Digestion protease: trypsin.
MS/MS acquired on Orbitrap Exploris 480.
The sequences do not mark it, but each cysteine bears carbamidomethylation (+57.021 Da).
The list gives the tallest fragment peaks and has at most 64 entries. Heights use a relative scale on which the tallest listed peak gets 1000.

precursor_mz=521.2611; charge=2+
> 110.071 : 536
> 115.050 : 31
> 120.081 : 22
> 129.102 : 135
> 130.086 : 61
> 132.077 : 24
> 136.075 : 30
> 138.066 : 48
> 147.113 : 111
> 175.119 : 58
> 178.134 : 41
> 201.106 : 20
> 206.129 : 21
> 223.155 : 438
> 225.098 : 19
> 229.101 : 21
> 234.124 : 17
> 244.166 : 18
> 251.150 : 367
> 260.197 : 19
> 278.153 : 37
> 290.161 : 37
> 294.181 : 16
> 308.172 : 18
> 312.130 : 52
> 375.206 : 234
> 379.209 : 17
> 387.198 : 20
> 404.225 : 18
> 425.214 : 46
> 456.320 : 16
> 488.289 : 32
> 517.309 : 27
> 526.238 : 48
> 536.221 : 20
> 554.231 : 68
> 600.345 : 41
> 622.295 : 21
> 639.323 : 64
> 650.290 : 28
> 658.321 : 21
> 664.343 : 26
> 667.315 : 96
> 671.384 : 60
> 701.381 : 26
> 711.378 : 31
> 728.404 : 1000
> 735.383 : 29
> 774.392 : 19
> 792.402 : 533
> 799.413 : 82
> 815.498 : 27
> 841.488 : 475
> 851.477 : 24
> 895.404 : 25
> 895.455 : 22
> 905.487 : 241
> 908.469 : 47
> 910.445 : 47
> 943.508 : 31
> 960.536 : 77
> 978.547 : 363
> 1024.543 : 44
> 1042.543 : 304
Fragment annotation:
147.11: y1 +K
278.15: y2 +M
375.21: y3 +P
488.29: y4 +I
799.41: y7 +SSH
115.05: b2 +GG
554.23: b6
667.32: b7 +I
895.40: b9 +PM
129.10: y1-H2O
130.09: y1-NH3
910.45: y8-NH3
225.10: b3-H2O
312.13: b4-H2O
536.22: b6-H2O
650.29: b7-NH3
526.24: a6
639.32: a7
425.21: int(SSHI)
110.07: Imm-H
Plausible peptides:
  GGQSSHIPMK - very strong, 99%
Theoretical neutral mass: 1040.5073 Da; Bonds covered: 6 of 9; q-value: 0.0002; Neutral mass: 1040.508 Da; Residues the ladder does not order: S4-H6